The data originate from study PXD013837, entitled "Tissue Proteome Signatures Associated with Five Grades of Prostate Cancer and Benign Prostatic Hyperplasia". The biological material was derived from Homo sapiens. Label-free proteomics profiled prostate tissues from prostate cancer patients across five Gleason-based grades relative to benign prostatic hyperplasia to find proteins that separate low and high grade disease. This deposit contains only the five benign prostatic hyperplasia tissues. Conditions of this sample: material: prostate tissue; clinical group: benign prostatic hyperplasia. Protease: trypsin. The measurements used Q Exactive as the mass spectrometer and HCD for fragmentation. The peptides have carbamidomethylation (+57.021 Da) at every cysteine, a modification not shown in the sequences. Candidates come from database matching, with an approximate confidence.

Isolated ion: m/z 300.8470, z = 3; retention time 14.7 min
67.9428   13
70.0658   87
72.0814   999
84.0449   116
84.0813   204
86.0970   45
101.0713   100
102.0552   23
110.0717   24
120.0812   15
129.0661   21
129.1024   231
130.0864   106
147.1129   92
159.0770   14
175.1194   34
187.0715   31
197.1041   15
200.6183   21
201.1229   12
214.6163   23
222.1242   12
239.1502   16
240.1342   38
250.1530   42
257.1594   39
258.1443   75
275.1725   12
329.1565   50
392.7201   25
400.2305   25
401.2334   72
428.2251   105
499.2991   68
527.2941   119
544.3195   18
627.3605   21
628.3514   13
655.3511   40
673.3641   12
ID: VGRDVVQK
Estimated confidence: 99%
Alternative assignments: nothing close
PTMs: none
Formula: C38H69N13O12
Precursor error: +0.3 ppm
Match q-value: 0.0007
Source protein: Myosin-11 (MYH11, P35749)
Position in protein: 403-410
Precursor neutral mass: 899.519 Da
Residues the ladder does not order: G2-D4
Ion assignments:
67.9428   13 none
70.0658   87 none
72.0814   999 imm. V
84.0449   116 imm. Q-NH3
84.0813   204 imm. K-NH3
86.0970   45 none
101.0713   100 imm. Q
102.0552   23 none
110.0717   24 none
120.0812   15 none
129.0661   21 none
129.1024   231 a2
130.0864   106 y1-NH3
147.1129   92 y1
159.0770   14 none
175.1194   34 none
187.0715   31 none
197.1041   15 none
200.6183   21 none
201.1229   12 none
214.6163   23 b4++
222.1242   12 none
239.1502   16 none
240.1342   38 none
250.1530   42 none
257.1594   39 y2-H2O
258.1443   75 y2-NH3
275.1725   12 y2
329.1565   50 int GRD
392.7201   25 y7-NH3++
400.2305   25 a4
401.2334   72 y7++
428.2251   105 b4
499.2991   68 a5
527.2941   119 b5
544.3195   18 none
627.3605   21 none
628.3514   13 none
655.3511   40 none
673.3641   12 none